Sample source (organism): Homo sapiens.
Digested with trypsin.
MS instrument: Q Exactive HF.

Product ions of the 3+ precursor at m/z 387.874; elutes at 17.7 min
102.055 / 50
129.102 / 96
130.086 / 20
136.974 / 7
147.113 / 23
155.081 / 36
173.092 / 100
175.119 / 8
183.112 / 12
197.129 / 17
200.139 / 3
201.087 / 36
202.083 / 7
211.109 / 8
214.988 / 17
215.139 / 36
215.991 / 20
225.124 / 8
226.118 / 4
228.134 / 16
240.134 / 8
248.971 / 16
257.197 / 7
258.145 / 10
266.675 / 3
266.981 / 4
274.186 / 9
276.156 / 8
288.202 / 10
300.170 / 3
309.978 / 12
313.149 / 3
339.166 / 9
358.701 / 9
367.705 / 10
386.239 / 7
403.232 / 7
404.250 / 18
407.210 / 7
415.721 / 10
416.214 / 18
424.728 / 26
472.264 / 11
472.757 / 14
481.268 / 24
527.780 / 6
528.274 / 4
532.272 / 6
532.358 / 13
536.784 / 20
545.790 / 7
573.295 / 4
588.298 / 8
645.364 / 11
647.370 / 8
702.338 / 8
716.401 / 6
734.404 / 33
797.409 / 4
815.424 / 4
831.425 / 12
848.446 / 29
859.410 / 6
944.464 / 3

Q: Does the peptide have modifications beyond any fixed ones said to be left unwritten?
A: The answer is no.

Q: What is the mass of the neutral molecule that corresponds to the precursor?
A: (m/z − 1.00728) × 3 = 1160.600 Da.

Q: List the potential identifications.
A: AELNSDKKEK (prob. 99%)

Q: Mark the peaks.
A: {"imm E": 102.055, "y1-H2O": 129.102, "y1-NH3": 130.086, "y1": 147.113, "a2": 173.092, "internal LN-CO": 200.139, "b2": 201.087, "internal NS": 202.083, "internal LN": 228.134, "internal KK": 257.197, "y2-H2O": 258.145, "y4^2": 266.675, "y2": 276.156, "y6-H2O^2": 358.701, "y6^2": 367.705, "y3-H2O": 386.239, "y3": 404.250, "y7-H2O^2": 415.721, "y7-NH3^2": 416.214, "y7^2": 424.728, "y8-H2O^2": 472.264, "y8-NH3^2": 472.757, "y8^2": 481.268, "y9-H2O^2": 536.784, "y9^2": 545.790, "y5": 647.370, "y6": 734.404, "y7-NH3": 831.425, "y7": 848.446}